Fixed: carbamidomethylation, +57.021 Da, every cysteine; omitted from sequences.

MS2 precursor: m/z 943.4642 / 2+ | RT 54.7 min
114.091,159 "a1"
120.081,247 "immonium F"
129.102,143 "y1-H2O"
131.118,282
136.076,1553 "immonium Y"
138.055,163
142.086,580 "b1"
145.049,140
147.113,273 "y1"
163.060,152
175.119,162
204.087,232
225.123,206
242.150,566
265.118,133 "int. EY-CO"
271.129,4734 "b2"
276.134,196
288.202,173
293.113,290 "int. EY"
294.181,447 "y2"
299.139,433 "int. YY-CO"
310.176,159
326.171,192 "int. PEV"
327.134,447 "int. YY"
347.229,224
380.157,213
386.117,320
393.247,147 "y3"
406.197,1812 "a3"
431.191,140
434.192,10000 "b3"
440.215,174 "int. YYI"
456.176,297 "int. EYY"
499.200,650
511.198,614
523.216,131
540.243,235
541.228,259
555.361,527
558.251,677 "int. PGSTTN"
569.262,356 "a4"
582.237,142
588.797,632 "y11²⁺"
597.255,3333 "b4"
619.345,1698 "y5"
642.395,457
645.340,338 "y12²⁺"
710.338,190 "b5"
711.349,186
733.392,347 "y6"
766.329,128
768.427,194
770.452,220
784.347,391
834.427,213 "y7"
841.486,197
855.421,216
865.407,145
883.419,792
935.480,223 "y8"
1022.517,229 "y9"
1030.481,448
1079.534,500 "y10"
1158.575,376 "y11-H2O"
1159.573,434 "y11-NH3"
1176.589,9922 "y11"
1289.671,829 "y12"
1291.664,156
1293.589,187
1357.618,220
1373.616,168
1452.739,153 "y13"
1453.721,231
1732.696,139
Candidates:
  [Acetyl]-VEYYIPGSTTNPEVFK (confidence 99%)
Precursor error: -0.4 ppm
Explained intensity: 80%
Order taken from the database: P12-E13

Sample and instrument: Organism(s): Homo sapiens. Digested with trypsin. These are HCD spectra.